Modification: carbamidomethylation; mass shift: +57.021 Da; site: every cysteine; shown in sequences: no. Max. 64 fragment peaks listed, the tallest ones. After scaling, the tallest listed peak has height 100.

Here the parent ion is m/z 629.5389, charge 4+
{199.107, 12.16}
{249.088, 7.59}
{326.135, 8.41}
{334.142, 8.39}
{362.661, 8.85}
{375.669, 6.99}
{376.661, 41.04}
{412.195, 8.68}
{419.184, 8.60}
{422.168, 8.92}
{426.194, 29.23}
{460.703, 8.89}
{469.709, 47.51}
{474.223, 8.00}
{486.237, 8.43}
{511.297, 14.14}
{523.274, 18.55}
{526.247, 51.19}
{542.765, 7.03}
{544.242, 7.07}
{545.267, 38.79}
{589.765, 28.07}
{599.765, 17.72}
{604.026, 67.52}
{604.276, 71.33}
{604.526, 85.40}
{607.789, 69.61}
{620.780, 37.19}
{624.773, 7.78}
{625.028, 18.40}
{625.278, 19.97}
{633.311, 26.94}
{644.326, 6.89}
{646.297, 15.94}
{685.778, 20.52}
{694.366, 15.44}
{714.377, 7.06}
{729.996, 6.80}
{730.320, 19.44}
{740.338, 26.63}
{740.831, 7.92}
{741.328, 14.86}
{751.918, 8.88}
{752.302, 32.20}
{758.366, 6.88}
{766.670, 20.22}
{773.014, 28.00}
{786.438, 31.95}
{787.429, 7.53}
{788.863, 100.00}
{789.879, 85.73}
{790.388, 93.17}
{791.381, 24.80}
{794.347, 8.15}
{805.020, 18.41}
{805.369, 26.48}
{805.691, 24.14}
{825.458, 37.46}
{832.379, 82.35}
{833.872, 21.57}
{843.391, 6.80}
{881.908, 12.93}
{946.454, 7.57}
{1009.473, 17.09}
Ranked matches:
- TPQCQHVSPGMLGSINRNDCDK at M+1 (confidence 90%)
Mods: only the fixed ones; Elemental formula: C100H164N34O36S3; Explained intensity: 49%; Bonds covered: 11 of 21; Species: Homo sapiens
Peak annotations: y3 at 422.168, y10++ at 589.765, y11++ at 646.297, y13++ at 740.338, y14++ at 788.863, y14+++ at 526.247, y15++ at 832.379, y16++ at 881.908, y19+++ at 729.996, y21+++ at 805.020, y21++++ at 604.026, b2 at 199.107, b6 at 752.302, b6++ at 376.661, b7++ at 426.194, b8++ at 469.709, b14++ at 740.831, b8-H2O++ at 460.703, prec-H2O++++ at 624.773, prec-NH3++++ at 625.028, y21++++ isotope at 604.276, y21++++ 2nd isotope at 604.526, prec-NH3++++ isotope at 625.278, b14++ isotope at 741.328

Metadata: Sample species: Homo sapiens. Experimental condition: strain: U2OS; treatment: untreated; time: 0 h; extract: His10-SUMO-2 conjugate purification (denaturing). The peptides result from digestion with trypsin. Fragmentation mode: HCD.